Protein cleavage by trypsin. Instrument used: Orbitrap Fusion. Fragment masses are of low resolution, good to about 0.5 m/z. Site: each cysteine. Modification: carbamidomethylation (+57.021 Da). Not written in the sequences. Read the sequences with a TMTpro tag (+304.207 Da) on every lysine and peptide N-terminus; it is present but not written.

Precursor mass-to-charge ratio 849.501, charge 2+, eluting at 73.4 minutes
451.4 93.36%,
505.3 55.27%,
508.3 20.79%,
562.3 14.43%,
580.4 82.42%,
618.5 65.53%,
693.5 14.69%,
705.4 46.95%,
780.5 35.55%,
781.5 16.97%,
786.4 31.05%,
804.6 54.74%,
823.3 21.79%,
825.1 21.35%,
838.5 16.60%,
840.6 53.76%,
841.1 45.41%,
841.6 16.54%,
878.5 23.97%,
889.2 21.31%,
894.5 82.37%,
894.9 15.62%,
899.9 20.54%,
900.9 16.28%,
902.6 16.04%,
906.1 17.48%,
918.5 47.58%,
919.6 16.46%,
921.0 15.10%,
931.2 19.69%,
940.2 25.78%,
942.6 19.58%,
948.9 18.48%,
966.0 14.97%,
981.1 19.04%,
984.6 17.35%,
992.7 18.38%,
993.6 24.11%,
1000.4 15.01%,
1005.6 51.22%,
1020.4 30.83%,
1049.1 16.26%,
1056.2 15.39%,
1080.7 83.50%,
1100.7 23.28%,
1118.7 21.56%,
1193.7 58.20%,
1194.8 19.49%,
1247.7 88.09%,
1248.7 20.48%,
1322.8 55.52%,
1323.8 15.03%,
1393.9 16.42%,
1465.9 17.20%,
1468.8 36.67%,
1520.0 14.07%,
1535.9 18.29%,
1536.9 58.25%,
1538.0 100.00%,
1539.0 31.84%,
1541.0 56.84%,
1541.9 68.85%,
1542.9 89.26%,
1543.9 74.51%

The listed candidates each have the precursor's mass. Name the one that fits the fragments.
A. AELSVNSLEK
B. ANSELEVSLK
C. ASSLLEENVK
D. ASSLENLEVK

Choose A, AELSVNSLEK.

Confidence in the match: confident, 99%
Peak assignments: 451.4 (y1); 580.4 (y2); 693.5 (y3); 780.5 (y4); 894.5 (y5); 993.6 (y6); 1080.7 (y7); 1193.7 (y8); 1322.8 (y9); 505.3 (b2); 618.5 (b3); 705.4 (b4); 804.6 (b5); 918.5 (b6); 1005.6 (b7); 1118.7 (b8); 1247.7 (b9); 562.3 (y2-H2O); 1100.7 (b8-H2O); 840.6 (precursor-H2O(2+)); 781.5 (y4 M+1); 919.6 (b6 M+1); 1194.8 (y8 M+1); 1248.7 (b9 M+1); 1323.8 (y9 M+1)